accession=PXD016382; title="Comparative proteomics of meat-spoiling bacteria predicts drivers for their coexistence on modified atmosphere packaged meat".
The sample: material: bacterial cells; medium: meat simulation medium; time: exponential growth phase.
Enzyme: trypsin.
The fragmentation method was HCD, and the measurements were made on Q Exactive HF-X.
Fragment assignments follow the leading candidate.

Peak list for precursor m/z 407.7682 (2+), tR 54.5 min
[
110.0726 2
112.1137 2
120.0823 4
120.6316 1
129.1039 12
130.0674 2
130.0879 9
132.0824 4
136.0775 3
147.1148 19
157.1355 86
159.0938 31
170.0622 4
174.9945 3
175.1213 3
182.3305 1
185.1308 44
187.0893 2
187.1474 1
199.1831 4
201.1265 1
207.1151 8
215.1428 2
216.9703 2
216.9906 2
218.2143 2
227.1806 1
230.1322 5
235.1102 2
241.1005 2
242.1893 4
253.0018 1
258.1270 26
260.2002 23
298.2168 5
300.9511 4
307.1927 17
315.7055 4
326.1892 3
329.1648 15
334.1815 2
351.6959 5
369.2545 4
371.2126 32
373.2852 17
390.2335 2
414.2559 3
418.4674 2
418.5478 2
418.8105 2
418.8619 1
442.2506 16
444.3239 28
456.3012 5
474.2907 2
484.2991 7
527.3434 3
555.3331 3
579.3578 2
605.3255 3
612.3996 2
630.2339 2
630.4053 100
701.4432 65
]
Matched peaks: y1-H2O+ 129.1039, y1-NH3+ 130.0879, y1+ 147.1148, a2+ 157.1355, W immonium 159.0938, b2+ 185.1308, LL-CO internal 199.1831, LL internal 227.1806, AW-CO internal 230.1322, y2-H2O+ 242.1893, AW internal 258.1270, y2+ 260.2002, ALL internal 298.2168, y5-NH3++ 307.1927, y5++ 315.7055, AWA internal 329.1648, b3+ 371.2126, y3+ 373.2852, a4+ 414.2559, b4+ 442.2506, y4+ 444.3239, WALL internal 484.2991, a5+ 527.3434, b5+ 555.3331, y5+ 630.4053, y6+ 701.4432
Rank 1: LAWALLK 99%
Precursor mass error: +13.0 ppm
Bonds covered: 6 of 6
Observed mass: 813.522 Da
Order not shown by the fragments: none